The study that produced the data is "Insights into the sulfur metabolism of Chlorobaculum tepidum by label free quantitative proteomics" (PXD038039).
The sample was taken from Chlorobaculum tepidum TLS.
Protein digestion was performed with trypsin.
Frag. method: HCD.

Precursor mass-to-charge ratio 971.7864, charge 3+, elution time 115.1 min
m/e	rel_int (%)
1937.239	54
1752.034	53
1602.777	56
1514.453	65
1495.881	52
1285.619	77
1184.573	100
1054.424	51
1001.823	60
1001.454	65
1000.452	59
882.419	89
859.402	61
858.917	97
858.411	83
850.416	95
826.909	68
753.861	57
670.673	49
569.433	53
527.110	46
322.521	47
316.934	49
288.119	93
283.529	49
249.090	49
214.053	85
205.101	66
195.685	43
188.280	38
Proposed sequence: TM[Oxidation]TDALGTEITPPHM[Oxidation]TIASYGGTGTAMR
Estimated probability: 60%
Other contenders: none
Neutral mass: 2912.337 Da
Peak labels:
249.090,b2
850.416,y17-CH4SO^2
882.419,y17^2
1000.452,y10
1001.454,y10 isotope
1184.573,y12
1285.619,y13
1602.777,y16-CH4SO